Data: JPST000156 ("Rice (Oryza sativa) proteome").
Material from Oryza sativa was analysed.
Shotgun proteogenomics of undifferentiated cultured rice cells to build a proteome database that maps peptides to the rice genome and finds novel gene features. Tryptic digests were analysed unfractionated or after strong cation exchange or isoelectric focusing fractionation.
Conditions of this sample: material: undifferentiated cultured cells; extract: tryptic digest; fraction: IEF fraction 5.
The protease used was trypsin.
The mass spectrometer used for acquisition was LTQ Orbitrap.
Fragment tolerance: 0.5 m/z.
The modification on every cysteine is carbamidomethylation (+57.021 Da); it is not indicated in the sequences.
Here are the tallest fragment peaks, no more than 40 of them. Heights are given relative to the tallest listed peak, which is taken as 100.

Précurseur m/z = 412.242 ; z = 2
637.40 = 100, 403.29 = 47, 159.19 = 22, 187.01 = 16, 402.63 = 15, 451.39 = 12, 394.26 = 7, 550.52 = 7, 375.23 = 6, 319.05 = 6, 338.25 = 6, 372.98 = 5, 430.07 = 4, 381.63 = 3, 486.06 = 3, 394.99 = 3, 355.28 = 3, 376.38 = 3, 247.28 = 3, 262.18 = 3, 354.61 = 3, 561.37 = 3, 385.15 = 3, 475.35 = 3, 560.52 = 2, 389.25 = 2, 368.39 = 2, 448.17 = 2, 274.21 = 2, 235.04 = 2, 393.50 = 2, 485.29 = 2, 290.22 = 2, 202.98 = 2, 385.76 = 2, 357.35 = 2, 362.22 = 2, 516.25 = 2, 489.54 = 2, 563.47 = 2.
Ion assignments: 338.25: y2 | 451.39: y3 | 637.40: y5 | 187.01: b2 | 274.21: b3 | 355.28: b4-H2O | 159.19: a2 | 403.29: prec-H2O++
Best hit: SVSVIYR
Posterior probability: 99%
Modifications: none
Formula: C37H62N10O11
Calculated monoisotopic mass: 822.4600 Da
Matched intensity: 65%
Protein match: Os01g0876900 protein (Os01g0876900, Q8L4C2)
Protein positions: 126-132
Organism: Oryza sativa
Measured neutral mass: 822.469 Da
Order not fixed by the main ion series: S1-V2, Y6-R7